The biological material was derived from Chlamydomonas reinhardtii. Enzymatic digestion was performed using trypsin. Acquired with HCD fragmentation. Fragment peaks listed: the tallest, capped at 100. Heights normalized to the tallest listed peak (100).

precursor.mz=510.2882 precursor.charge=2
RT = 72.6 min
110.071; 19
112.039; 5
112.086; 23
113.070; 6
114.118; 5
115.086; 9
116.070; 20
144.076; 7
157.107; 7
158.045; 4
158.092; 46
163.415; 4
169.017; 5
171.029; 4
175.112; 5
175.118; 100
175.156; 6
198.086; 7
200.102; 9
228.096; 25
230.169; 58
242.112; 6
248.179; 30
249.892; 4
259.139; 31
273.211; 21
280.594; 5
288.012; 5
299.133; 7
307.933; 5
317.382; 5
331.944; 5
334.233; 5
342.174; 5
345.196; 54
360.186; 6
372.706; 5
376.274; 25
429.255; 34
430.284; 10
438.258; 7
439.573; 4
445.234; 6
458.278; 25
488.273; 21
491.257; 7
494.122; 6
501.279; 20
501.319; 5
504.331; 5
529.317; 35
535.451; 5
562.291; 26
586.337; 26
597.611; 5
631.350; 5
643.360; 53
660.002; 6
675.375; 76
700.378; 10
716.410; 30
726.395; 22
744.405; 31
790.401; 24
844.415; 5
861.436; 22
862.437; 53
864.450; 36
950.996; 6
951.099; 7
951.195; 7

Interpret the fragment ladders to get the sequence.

The precursor ion at m/z 510.2882 carries charge 2+, so its neutral mass is 1018.562 Da.

y series, read from the C-terminus, beginning at water plus a proton (19.018):
y1 175.118: +156.100 = R
y? 491.257: +316.139 = perhaps C(+57.02) + R (order unknown)
y? 562.291: +71.034 = A
y? 675.375: +113.084 = L/I
Last y -> MH+ (whole peptide): 344.19 = D with the terminal +229.16

b-ion series, N-terminus onward, starting at 1.007 (a proton):
b1 345.196: +344.189 = D with the terminal +229.16
b2 458.278: +113.082 = L/I
b3 529.317: +71.039 = A
b4 586.337: +57.020 = G
b5 643.360: +57.023 = G
b6 744.405: +101.045 = T
Gap from the last b ion to MH+ - H2O: 257.15 = perhaps R + T (order unknown)

Joining the ladders at b 744.405 and y 175.118: 101.05 = T

The peptide that matches is (tmt)-DLAGGTTR, with a calculated mass of 1018.561 Da. Telling L from I takes more than these masses.

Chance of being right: 99%
Peak identities: 112.086 immonium R-NH3, 157.107 y1-H2O+, 158.092 y1-NH3+, 175.118 y1+, 230.169 cleaved tag, 259.139 y2-NH3+, 345.196 b1+, 360.186 y3-NH3+, 430.284 a2+, 458.278 b2+, 491.257 y5+, 501.279 precursor-H2O++, 501.319 a3+, 529.317 b3+, 562.291 y6+, 586.337 b4+, 643.360 b5+, 675.375 y7+, 716.410 a6+, 726.395 b6-H2O+, 744.405 b6+